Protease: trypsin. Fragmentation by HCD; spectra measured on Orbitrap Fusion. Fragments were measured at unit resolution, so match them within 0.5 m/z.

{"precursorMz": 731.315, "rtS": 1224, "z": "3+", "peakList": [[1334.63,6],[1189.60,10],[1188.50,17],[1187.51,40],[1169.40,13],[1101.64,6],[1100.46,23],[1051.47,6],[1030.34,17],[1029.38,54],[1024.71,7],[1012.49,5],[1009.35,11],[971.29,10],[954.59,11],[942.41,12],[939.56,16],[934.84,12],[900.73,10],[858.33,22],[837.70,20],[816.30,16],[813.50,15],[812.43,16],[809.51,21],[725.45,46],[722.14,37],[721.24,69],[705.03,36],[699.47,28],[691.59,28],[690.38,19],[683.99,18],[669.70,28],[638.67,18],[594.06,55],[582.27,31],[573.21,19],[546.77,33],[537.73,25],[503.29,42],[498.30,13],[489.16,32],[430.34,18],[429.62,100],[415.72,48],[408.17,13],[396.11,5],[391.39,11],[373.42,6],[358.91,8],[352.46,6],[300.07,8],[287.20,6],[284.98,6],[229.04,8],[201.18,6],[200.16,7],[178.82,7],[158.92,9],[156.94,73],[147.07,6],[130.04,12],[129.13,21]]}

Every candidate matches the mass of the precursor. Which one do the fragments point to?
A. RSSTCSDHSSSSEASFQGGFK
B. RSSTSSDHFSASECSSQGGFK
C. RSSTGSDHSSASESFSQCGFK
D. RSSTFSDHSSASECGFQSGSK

B = RSSTSSDHFSASECSSQGGFK.

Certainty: confident, 99%
Interpreted peaks:
429.62 → b8 2+
721.24 → b7
594.06 → y12 2+
1029.38 → y10
725.45 → p-H2O 3+
503.29 → b9 2+
1187.51 → y12
722.14 → b7 isotope
546.77 → b10 2+
582.27 → b11 2+
537.73 → b10-H2O 2+
1100.46 → y11
858.33 → b8
129.13 → a1
837.70 → y16 2+
573.21 → b11-H2O 2+
690.38 → b13 2+
1188.50 → y12 isotope
1030.34 → y10 isotope
408.17 → y4
942.41 → y9
1009.35 → y20-H2O 2+
1101.64 → y11 isotope
1334.63 → y13
147.07 → y1